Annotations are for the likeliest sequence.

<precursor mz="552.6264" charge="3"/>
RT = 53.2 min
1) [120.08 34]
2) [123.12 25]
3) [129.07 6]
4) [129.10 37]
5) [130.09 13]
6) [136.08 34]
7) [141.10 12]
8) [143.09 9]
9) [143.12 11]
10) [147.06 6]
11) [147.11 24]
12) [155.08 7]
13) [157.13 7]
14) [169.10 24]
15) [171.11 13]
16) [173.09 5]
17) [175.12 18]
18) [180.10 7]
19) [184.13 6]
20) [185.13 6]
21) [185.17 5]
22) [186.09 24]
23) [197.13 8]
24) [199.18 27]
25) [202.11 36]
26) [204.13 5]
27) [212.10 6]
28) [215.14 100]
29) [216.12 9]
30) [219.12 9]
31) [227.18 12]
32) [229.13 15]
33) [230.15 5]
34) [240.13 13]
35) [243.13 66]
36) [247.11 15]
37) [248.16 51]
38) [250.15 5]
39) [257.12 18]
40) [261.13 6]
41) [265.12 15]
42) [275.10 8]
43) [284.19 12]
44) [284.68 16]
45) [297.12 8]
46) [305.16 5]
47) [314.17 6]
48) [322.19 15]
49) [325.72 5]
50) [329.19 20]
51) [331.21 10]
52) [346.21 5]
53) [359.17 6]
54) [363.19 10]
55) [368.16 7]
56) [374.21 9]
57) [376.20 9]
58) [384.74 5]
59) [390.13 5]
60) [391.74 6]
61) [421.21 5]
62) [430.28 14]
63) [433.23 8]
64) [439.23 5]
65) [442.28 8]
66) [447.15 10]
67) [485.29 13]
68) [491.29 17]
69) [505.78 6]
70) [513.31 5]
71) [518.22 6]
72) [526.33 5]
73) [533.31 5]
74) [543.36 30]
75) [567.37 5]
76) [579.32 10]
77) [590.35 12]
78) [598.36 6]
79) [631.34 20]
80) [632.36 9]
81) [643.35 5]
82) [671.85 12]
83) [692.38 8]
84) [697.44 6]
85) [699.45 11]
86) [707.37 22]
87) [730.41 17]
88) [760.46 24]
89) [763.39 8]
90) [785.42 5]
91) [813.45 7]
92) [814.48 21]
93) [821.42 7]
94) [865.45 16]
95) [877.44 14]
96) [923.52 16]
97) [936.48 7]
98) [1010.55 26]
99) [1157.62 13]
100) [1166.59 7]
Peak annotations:
- a2, 215.14
- b2, 243.13
- y2, 248.16
- y1-H2O, 129.10
- imm(Y), 136.08
- imm(F), 120.08
- y9, 1010.55
- y1, 147.11
- y7, 760.46
- int. AGG, 186.09
- y14++, 707.37
- int. AGGA, 257.12
- y4, 491.29
- y8, 923.52
- y1-NH3, 130.09
- y10, 1157.62
- y13++, 671.85
- y5, 590.35
- y10++, 579.32
- y3, 363.19
- b3, 314.17
- y9++, 505.78
- y3-H2O++, 173.09
- y2-H2O, 230.15
- y12++, 643.35
Peptide matches:
* LEAGGAFSYGLVKDTK (confidence 99%)
Mods: none | Formula: C75H118N18O24 | Calculated mass: 1654.8566 Da | Precursor error: +0.4 ppm | Matched intensity: 43% | Bond coverage: 12 of 15 | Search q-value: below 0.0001 | Protein: non-specific serine/threonine protein kinase (Esi_0060_0082, D8LQT3) | Protein positions: 227-242 | Protein's organism: Ectocarpus siliculosus | Residues whose order the peaks leave open: L1-E2, G5-A6, G10-L11

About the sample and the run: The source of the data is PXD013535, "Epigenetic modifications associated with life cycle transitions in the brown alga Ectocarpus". The sample analysed here came from Ectocarpus siliculosus. The sample: strain: Ec32; material: histones from isolated nuclei; extract: acid-extracted histones, SDS-PAGE gel band, protease digest. Proteolysis: trypsin. Instrument: Q Exactive HF-X; fragmentation: HCD.